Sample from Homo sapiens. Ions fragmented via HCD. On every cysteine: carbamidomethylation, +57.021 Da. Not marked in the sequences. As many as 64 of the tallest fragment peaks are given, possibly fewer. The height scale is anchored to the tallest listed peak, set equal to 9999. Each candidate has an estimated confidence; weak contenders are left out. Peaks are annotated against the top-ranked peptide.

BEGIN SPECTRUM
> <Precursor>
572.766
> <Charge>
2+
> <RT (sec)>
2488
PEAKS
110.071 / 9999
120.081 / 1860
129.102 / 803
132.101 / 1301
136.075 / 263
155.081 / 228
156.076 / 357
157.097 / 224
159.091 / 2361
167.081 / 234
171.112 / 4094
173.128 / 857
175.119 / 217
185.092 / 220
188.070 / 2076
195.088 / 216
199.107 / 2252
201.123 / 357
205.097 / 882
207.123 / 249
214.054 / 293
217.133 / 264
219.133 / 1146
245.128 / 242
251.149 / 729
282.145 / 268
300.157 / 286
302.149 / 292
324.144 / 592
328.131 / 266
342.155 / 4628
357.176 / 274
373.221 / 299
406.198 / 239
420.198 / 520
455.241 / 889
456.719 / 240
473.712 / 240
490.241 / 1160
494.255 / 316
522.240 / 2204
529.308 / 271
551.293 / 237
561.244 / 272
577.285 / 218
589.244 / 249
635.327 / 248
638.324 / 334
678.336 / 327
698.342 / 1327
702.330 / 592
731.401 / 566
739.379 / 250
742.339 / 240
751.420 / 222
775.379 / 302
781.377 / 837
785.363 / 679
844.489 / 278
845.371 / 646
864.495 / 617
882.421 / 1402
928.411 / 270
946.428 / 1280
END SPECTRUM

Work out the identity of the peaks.
y1 +W 205.097 | y2 +H 342.155 | y3 +L 455.241 | y5 +GW 698.342 | y6 +M[Oxidation] 845.371 | y7 +T 946.428 | y7(2+) 473.712 | y8(2+) +P 522.240 | b2 +TP 199.107 | b3 +T 300.157 | y2-18 324.144 | y6-64 781.377 | y7-64 882.421 | y7-18 928.411 | y8-64(2+) 490.241 | b3-18 282.145 | b7-64 739.379 | b7-18 785.363 | a2 171.112 | internal LH 251.149 | internal PTM[Oxidation]GW 589.244 | internal PTM[Oxidation]GWL 702.330 | Imm-H 110.071 | Imm-W 159.091

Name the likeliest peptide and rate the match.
{"TPTM[Oxidation]GWLHW": "99%"}

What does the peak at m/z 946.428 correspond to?
The peak at m/z 946.428 comes from y7, that is, the last 7 residues (TMGWLHW), charge 1+.

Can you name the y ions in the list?
y1, y2, y3, y5, y6, y7 and y8.

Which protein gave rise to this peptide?
Alpha-galactosidase A (GLA, P06280), residues 39 to 47.

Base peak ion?
The identity of the m/z 110.071 peak is Imm-H: the immonium ion of histidine.